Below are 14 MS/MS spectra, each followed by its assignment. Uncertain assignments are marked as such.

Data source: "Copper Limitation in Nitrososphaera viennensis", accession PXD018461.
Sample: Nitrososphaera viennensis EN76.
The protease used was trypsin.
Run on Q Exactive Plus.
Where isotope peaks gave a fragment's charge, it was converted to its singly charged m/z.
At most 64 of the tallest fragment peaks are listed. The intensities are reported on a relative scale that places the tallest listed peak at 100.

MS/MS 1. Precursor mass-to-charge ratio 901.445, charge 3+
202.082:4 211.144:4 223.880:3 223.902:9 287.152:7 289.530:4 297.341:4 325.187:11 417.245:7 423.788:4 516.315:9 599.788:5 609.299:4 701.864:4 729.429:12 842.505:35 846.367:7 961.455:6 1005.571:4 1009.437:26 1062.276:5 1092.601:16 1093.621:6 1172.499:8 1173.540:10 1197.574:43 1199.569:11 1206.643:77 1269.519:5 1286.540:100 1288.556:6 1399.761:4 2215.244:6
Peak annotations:
m/z 417.245: y3 +LER
m/z 516.315: y4 +V
m/z 729.429: y6 +NV
m/z 842.505: y7 +L
m/z 1005.571: y8 +Y
m/z 1092.601: y9 +S
m/z 1206.643: y10 +N
m/z 846.367: b7
m/z 1009.437: b8 +Y
m/z 1172.499: b9 +Y
m/z 1286.540: b10 +N
m/z 1399.761: y12-NH3
m/z 287.152: b2-NH3
m/z 1269.519: b10-NH3
m/z 202.082: internal NS
m/z 211.144: internal PL
m/z 325.187: internal NPL
Candidate: FRPNTDDYYNPLNSYLNVVLER (0.99)
Backbone bonds with an ion: 11 of 21; Precursor neutral mass: 2701.313 Da

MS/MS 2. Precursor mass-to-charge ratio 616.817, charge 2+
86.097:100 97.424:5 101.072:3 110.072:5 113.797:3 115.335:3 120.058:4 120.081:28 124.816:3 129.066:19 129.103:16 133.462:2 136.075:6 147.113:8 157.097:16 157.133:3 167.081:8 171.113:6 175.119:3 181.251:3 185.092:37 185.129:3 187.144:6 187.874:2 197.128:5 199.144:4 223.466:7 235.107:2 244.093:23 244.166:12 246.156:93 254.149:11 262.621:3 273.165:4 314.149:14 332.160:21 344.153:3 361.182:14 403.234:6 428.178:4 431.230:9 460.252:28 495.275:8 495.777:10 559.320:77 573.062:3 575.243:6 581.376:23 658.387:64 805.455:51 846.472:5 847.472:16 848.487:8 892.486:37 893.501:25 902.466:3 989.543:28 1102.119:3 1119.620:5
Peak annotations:
m/z 175.119: y1 +R
m/z 246.156: y2 +A
m/z 361.182: y3 +D
m/z 460.252: y4 +V
m/z 559.320: y5 +V
m/z 658.387: y6 +V
m/z 805.455: y7 +F
m/z 403.234: y7^2
m/z 892.486: y8 +S
m/z 989.543: y9 +P
m/z 495.275: y9^2
m/z 129.066: b2 +AG
m/z 244.093: b3 +D
m/z 428.178: b5 +PS
m/z 575.243: b6 +F
m/z 344.153: y3-NH3
m/z 101.072: a2
m/z 157.097: internal PS-CO
m/z 167.081: internal PS-H2O
m/z 185.092: internal PS
m/z 199.144: internal VV
m/z 235.107: internal SF
m/z 314.149: internal PSF-H2O
m/z 332.160: internal PSF
m/z 431.230: internal PSFV
m/z 120.081: immonium F
Candidate: AGDPSFVVVDAR (0.99)
Backbone bonds with an ion: 10 of 11; Precursor neutral mass: 1231.619 Da

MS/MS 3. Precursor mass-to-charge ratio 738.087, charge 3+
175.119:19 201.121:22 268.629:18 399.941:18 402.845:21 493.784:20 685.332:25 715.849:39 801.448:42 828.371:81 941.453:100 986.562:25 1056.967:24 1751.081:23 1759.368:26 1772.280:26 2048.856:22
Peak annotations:
m/z 175.119: y1 +R
m/z 801.448: y7
m/z 986.562: y9 +GK
m/z 493.784: y9^2
Candidate: GVFIRAPAVSEVGKDVEVIAR (0.60)
Precursor neutral mass: 2211.239 Da

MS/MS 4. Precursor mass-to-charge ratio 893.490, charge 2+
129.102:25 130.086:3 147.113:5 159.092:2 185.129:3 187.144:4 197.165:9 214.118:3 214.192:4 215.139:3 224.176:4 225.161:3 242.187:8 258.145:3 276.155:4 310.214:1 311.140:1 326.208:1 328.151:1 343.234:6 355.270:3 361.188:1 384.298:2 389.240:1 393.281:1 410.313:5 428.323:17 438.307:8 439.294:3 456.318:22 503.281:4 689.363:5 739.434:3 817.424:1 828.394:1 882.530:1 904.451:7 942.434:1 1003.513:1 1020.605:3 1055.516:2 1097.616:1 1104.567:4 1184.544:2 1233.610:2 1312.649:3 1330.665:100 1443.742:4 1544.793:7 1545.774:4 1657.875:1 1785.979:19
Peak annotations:
m/z 147.113: y1 +K
m/z 276.155: y2 +E
m/z 389.240: y3 +L
m/z 503.281: y4 +N
m/z 689.363: y5 +W
m/z 817.424: y6 +Q
m/z 904.451: y7 +S
m/z 1003.513: y8 +V
m/z 1104.567: y9 +T
m/z 1233.610: y10 +E
m/z 1330.665: y11 +P
m/z 1443.742: y12 +I
m/z 1544.793: y13 +T
m/z 1657.875: y14 +L
m/z 242.187: b2 +KL
m/z 343.234: b3 +T
m/z 456.318: b4 +I
m/z 882.530: b8
m/z 1097.616: b10 +SQ
m/z 129.102: y1-H2O
m/z 130.086: y1-NH3
m/z 258.145: y2-H2O
m/z 1312.649: y11-H2O
m/z 224.176: b2-H2O
m/z 225.161: b2-NH3
m/z 326.208: b3-NH3
m/z 438.307: b4-H2O
m/z 439.294: b4-NH3
m/z 214.192: a2
m/z 428.323: a4
m/z 1785.979: precursor
m/z 187.144: internal LT-CO
m/z 215.139: internal LT
m/z 328.151: internal PET
m/z 159.092: immonium W
Candidate: KLTIPETVSQWNLEK (0.99)
Backbone bonds with an ion: 14 of 14; Precursor neutral mass: 1784.965 Da

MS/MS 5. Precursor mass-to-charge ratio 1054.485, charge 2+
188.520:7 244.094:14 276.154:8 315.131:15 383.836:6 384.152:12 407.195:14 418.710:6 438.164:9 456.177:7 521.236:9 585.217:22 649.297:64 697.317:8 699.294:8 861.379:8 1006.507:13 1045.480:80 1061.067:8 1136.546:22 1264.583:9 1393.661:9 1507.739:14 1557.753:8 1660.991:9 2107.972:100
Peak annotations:
m/z 276.154: y2 +EK
m/z 407.195: y3 +M
m/z 521.236: y4 +N
m/z 649.297: y6 +GA
m/z 1136.546: y10
m/z 1264.583: y11 +Q
m/z 1393.661: y12 +E
m/z 697.317: y12^2
m/z 244.094: b2 +QD
m/z 315.131: b3 +A
m/z 384.152: b4-H2O
m/z 456.177: b5-NH3
m/z 585.217: b6-NH3
m/z 1045.480: precursor-H2O^2
m/z 2107.972: precursor
Candidate: QDASAELEQMKEVGANMEK (0.99)
Backbone bonds with an ion: 9 of 18; Precursor neutral mass: 2106.955 Da

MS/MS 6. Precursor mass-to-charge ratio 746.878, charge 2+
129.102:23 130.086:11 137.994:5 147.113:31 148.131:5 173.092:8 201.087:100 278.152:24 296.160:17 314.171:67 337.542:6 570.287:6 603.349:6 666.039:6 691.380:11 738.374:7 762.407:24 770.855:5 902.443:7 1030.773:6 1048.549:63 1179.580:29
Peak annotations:
m/z 147.113: y1 +K
m/z 278.152: y2 +M
m/z 691.380: y6
m/z 762.407: y7 +A
m/z 1048.549: y10 +GTQ
m/z 1179.580: y11 +M
m/z 201.087: b2 +EA
m/z 314.171: b3 +L
m/z 129.102: y1-H2O
m/z 130.086: y1-NH3
m/z 296.160: b3-H2O
m/z 173.092: a2
m/z 738.374: precursor-NH3^2
Candidate: EALMGTQAGKDIMK (0.99)
Backbone bonds with an ion: 7 of 13; Precursor neutral mass: 1491.741 Da

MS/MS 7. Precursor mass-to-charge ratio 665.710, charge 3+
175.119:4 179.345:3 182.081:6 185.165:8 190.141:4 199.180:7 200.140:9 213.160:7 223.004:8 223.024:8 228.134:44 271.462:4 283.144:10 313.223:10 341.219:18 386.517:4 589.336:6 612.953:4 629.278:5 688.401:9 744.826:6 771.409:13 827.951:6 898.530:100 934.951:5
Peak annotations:
m/z 175.119: y1 +R
m/z 688.401: y6
m/z 898.530: y8 +PI
m/z 771.409: y14^2
m/z 827.951: y15^2 +I
m/z 228.134: b3 +GGI
m/z 341.219: b4 +I
m/z 200.140: a3
m/z 313.223: a4
m/z 185.165: internal IV-CO
m/z 213.160: internal IV
Candidate: GGIIIVDDDAKPIGIITER (0.90)
Backbone bonds with an ion: 6 of 18; Precursor neutral mass: 1994.108 Da

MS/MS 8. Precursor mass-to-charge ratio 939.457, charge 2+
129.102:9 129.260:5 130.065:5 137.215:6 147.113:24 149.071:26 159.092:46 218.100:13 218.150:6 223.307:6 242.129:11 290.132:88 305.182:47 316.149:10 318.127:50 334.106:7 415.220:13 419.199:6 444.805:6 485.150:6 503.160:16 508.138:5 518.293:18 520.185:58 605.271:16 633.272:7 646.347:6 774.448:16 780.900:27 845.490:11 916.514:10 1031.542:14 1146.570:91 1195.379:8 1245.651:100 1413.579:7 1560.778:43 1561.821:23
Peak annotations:
m/z 147.113: y1 +K
m/z 218.150: y2 +A
m/z 305.182: y3 +S
m/z 518.293: y5 +NV
m/z 646.347: y6 +Q
m/z 774.448: y7 +K
m/z 845.490: y8 +A
m/z 916.514: y9 +A
m/z 1031.542: y10 +D
m/z 1146.570: y11 +D
m/z 1245.651: y12 +V
m/z 1560.778: y15 +SDI
m/z 780.900: y15^2
m/z 318.127: b2 +WM
m/z 520.185: b4 +SD
m/z 633.272: b5 +I
m/z 129.102: y1-H2O
m/z 290.132: a2
m/z 605.271: a5
m/z 316.149: internal SDI
m/z 334.106: internal MSD
m/z 415.220: internal SDIV
m/z 159.092: immonium W
Candidate: WMSDIVDDAAKQNVSAK (0.99)
Backbone bonds with an ion: 13 of 16; Precursor neutral mass: 1876.899 Da

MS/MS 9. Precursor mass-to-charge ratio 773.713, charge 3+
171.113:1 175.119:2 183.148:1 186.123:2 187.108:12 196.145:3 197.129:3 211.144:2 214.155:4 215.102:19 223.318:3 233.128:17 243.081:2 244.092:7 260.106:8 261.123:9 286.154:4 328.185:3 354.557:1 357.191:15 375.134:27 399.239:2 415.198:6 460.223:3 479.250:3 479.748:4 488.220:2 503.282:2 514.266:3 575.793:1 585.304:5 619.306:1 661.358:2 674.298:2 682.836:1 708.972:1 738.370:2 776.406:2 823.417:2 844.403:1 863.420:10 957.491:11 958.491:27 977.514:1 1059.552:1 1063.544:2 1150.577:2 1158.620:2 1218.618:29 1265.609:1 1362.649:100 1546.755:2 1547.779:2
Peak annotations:
m/z 175.119: y1 +R
m/z 661.358: y5
m/z 863.420: y7 +SD
m/z 1063.544: y9 +SL
m/z 1150.577: y10 +S
m/z 575.793: y10^2
m/z 1265.609: y11 +D
m/z 1362.649: y12 +P
m/z 738.370: y13^2 +I
m/z 1546.755: y14 +A
m/z 823.417: y15^2 +V
m/z 260.106: b2 +MQ
m/z 375.134: b3 +D
m/z 488.220: b4 +L
m/z 674.298: b5 +W
m/z 844.403: b7 +VA
m/z 957.491: b8 +I
m/z 958.491: y8-H2O
m/z 479.748: y8-H2O^2
m/z 243.081: b2-NH3
m/z 460.223: a4
m/z 171.113: internal VA
m/z 183.148: internal IP-CO
m/z 211.144: internal IP
m/z 244.092: internal QD
m/z 286.154: internal WV
m/z 357.191: internal WVA
m/z 399.239: internal LWV
m/z 415.198: internal DLW
m/z 514.266: internal DLWV
Candidate: MQDLWVAIPDSSLSDEQTKR (0.99)
Backbone bonds with an ion: 13 of 19; Precursor neutral mass: 2318.117 Da

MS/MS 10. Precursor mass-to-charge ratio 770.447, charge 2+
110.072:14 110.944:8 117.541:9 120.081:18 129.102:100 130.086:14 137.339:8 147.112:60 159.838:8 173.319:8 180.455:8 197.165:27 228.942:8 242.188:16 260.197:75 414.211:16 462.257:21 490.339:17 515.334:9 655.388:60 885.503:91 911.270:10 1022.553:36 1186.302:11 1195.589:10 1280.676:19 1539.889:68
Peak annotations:
m/z 147.112: y1 +K
m/z 260.197: y2 +L
m/z 462.257: y4 +SD
m/z 885.503: y9
m/z 1022.553: y10 +H
m/z 242.188: b2 +KI
m/z 655.388: b5 +YLH
m/z 1280.676: b12
m/z 129.102: y1-H2O
m/z 130.086: y1-NH3
m/z 1539.889: precursor
m/z 414.211: internal YLH
m/z 110.072: immonium H
Candidate: KIYLHGPIGVSDLK (0.90)
Backbone bonds with an ion: 6 of 13; Precursor neutral mass: 1538.879 Da

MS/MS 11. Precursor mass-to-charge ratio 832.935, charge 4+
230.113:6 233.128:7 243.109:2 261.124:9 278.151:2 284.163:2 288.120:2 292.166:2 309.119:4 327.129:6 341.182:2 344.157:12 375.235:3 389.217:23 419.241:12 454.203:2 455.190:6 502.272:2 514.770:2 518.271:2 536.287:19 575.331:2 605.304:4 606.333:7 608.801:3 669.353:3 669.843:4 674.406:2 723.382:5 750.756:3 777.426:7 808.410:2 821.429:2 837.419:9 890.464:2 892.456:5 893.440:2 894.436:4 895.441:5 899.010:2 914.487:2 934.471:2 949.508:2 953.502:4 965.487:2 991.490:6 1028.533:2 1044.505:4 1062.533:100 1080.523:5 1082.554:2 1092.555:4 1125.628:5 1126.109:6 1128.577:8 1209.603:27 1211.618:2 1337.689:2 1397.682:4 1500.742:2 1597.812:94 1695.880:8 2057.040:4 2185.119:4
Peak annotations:
m/z 375.235: y3 +TVR
m/z 723.382: y6 +GQY
m/z 837.419: y7 +N
m/z 965.487: y8 +Q
m/z 1062.533: y9 +P
m/z 1209.603: y10 +F
m/z 605.304: y10^2
m/z 1337.689: y11 +K
m/z 669.353: y11^2
m/z 1500.742: y12 +Y
m/z 1597.812: y13 +P
m/z 892.456: y15^2 +SV
m/z 1092.555: y19^2
m/z 230.113: b2 +QT
m/z 344.157: b3 +N
m/z 327.129: b3-NH3
m/z 454.203: b4-H2O
m/z 455.190: b4-NH3
m/z 777.426: b7-H2O
m/z 914.487: b8-H2O
m/z 1028.533: b9-H2O
m/z 514.770: b9-H2O^2
m/z 1128.577: b10-NH3
m/z 808.410: b15-NH3^2
m/z 233.128: internal PY-CO
m/z 243.109: internal NQ
m/z 261.124: internal PY
m/z 284.163: internal SVP
m/z 288.120: internal EGT
m/z 292.166: internal YK
m/z 389.217: internal PYK
m/z 536.287: internal PYKF
m/z 575.331: internal PLLHN
Candidate: QTNQPLLHNVEGTLSVPYKFPQNGQYTVR (0.90)
Backbone bonds with an ion: 13 of 28; Precursor neutral mass: 3327.711 Da

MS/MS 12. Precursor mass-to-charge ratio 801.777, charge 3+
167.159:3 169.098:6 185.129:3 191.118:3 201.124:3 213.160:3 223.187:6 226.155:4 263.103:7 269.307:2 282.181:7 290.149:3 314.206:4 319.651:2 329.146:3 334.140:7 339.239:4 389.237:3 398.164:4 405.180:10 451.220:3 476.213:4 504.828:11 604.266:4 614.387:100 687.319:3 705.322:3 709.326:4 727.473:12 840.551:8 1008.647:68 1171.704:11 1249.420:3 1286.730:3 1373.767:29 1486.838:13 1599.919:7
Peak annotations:
m/z 389.237: y3 +LEK
m/z 614.387: y5 +PK
m/z 727.473: y6 +I
m/z 840.551: y7 +L
m/z 1008.647: y9 +PA
m/z 504.828: y9^2
m/z 1171.704: y10 +Y
m/z 1286.730: y11 +D
m/z 1373.767: y12 +S
m/z 1486.838: y13 +L
m/z 1599.919: y14 +I
m/z 290.149: b3 +AAF
m/z 405.180: b4 +D
m/z 476.213: b5 +A
m/z 604.266: b6 +Q
m/z 705.322: b7 +T
m/z 687.319: b7-H2O
m/z 169.098: internal PA
m/z 185.129: internal AL
m/z 201.124: internal TV
m/z 213.160: internal VI
m/z 226.155: internal PK
m/z 263.103: internal FD
m/z 282.181: internal PAL
m/z 314.206: internal TVI
m/z 334.140: internal AFD
m/z 339.239: internal IPK
Candidate: AAFDAQTVILSDYPALIPKLEK (0.99)
Backbone bonds with an ion: 15 of 21; Precursor neutral mass: 2402.309 Da

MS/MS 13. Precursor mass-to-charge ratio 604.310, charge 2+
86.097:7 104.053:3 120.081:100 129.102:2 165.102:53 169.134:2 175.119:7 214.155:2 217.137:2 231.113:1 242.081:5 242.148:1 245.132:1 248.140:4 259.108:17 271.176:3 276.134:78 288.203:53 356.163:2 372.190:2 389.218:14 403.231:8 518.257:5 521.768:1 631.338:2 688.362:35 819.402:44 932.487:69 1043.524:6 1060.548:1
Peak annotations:
m/z 175.119: y1 +R
m/z 288.203: y2 +I
m/z 403.231: y3 +D
m/z 518.257: y4 +D
m/z 631.338: y5 +I
m/z 688.362: y6 +G
m/z 819.402: y7 +M
m/z 932.487: y8 +L
m/z 1060.548: y9 +Q
m/z 276.134: b2 +FQ
m/z 389.218: b3 +L
m/z 271.176: y2-NH3
m/z 1043.524: y9-NH3
m/z 521.768: y9-H2O^2
m/z 259.108: b2-NH3
m/z 372.190: b3-NH3
m/z 248.140: a2
m/z 214.155: internal QL-CO
m/z 217.137: internal LM-CO
m/z 242.148: internal QL
m/z 245.132: internal LM
m/z 86.097: immonium L/I
m/z 104.053: immonium M
m/z 120.081: immonium F
Candidate: FQLMGIDDIR (0.99)
Backbone bonds with an ion: 9 of 9; Precursor neutral mass: 1206.605 Da

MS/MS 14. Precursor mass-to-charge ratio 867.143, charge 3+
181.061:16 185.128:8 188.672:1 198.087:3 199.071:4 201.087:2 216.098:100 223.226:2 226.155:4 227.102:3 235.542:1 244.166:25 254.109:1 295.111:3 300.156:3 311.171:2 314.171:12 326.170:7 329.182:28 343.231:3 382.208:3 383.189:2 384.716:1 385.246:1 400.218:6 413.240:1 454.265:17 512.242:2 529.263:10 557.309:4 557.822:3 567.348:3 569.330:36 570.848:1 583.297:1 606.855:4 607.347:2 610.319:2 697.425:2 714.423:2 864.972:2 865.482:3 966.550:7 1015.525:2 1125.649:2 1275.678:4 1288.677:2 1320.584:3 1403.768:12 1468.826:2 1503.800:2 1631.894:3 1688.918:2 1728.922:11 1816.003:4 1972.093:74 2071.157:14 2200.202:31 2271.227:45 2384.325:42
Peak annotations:
m/z 244.166: y2 +PK
m/z 343.231: y3 +V
m/z 569.330: y5 +PE
m/z 697.425: y6 +K
m/z 1972.093: y16
m/z 2071.157: y17 +V
m/z 2200.202: y18 +E
m/z 2271.227: y19 +A
m/z 2384.325: y20 +L
m/z 216.098: b2 +SQ
m/z 329.182: b3 +L
m/z 400.218: b4 +A
m/z 529.263: b5 +E
m/z 226.155: y2-H2O
m/z 454.265: y4-H2O
m/z 198.087: b2-H2O
m/z 199.071: b2-NH3
m/z 311.171: b3-H2O
m/z 382.208: b4-H2O
m/z 383.189: b4-NH3
m/z 610.319: b6-H2O
m/z 185.128: internal LA
m/z 201.087: internal AE
m/z 227.102: internal PE
m/z 300.156: internal AEV
m/z 314.171: internal LAE
m/z 326.170: internal EVP
m/z 413.240: internal LAEV
Candidate: SQLAEVPYQEIRDIFLKPEVPK (0.90)
Backbone bonds with an ion: 9 of 21; Precursor neutral mass: 2598.407 Da